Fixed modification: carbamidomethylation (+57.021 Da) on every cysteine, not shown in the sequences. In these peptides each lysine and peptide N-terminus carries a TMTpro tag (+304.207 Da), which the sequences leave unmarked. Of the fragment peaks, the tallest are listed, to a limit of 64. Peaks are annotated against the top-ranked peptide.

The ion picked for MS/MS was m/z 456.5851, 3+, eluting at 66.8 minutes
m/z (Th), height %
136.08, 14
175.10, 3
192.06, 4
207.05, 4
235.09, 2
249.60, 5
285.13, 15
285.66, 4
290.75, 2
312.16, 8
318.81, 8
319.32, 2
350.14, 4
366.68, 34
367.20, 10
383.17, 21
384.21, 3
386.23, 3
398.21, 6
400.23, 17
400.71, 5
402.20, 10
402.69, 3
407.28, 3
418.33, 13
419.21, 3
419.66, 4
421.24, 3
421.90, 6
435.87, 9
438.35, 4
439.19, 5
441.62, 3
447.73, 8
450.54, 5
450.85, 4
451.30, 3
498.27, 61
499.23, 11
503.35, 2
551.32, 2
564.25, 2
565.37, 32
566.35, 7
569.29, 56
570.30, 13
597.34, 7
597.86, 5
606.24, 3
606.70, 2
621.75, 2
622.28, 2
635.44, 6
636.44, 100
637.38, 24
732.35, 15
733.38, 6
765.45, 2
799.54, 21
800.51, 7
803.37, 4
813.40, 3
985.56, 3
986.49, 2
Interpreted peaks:
* 175.10 = y1 +R
* 312.16 = y2 +H
* 383.17 = y3 +A
* 498.27 = y4 +D
* 249.60 = y4++
* 569.29 = y5 +A
* 285.13 = y5++
* 732.35 = y6 +Y
* 366.68 = y6++
* 803.37 = y7 +A
* 402.20 = y7++
* 418.33 = b1 +L
* 565.37 = b2 +F
* 636.44 = b3 +A
* 799.54 = b4 +Y
* 400.23 = b4++
* 435.87 = b5++ +A
* 985.56 = b6 +D
* 597.34 = b8++ +AH
* 136.08 = Imm-Y
* 384.21 = y3 isotope
* 419.21 = b1 isotope
* 499.23 = y4 isotope
* 566.35 = b2 isotope
* 570.30 = y5 isotope
* 637.38 = b3 isotope
* 733.38 = y6 isotope
* 800.51 = b4 isotope
* 986.49 = b6 isotope
Call: LFAYADAHR
Conf.: confident, 99%
Molecular formula: C57[13C]7H95N15[15N]2O16; Precursor error: +1.2 ppm; Matched intensity: 80%; Bonds covered: 8 of 8; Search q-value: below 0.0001; Protein: Catalase (KY5_6536c, A0A291QJ95); Location: 334-342; Residues the ladder does not order: none

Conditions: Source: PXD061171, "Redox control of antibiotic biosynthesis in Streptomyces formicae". Material from Streptomyces formicae was analysed. Conditions of this sample: material: whole-cell biomass; medium: SFM agar; time: 5 days growth. The proteins were cleaved with trypsin. Fragmentation: CID; instrument: Orbitrap Eclipse. Expect fragment mass errors of up to 0.5 m/z.